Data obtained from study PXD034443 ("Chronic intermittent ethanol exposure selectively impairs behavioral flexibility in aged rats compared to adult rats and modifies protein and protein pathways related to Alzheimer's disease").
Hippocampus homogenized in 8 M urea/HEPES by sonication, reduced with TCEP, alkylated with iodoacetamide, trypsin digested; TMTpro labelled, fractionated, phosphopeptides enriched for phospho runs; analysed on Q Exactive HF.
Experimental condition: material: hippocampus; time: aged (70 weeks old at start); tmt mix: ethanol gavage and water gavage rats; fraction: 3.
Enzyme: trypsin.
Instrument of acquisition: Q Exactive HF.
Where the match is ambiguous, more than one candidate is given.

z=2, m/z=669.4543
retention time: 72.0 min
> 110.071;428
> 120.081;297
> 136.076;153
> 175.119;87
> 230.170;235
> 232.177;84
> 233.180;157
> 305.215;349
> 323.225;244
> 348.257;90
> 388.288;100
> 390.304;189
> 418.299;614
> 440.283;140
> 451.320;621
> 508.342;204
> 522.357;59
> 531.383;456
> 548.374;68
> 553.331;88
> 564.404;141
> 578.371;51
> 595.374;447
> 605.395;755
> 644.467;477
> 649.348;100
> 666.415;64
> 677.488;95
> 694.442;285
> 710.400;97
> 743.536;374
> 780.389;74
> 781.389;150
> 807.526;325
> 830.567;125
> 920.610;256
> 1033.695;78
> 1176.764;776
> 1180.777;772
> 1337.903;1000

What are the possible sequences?
(tmtpro)-LILVSGK(tmtpro), near certain, 99%

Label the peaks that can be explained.
precursor = 1337.903, y1 = 451.320, b1 = 418.299, b3 = 644.467, b2 = 531.383, y3 = 595.374, b4 = 743.536, intact tag = 305.215, y5 = 807.526, y4 = 694.442, y6 = 920.610, y2 = 508.342, a1 = 390.304, b5 = 830.567

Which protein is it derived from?
Ubiquitin-like protein 3 (Ubl3, Q5BJT2), residues 14 to 20.

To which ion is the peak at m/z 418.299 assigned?
It is b1 at m/z 418.299: the first residue (L), charge 1+.

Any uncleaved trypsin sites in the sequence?
Zero missed sites.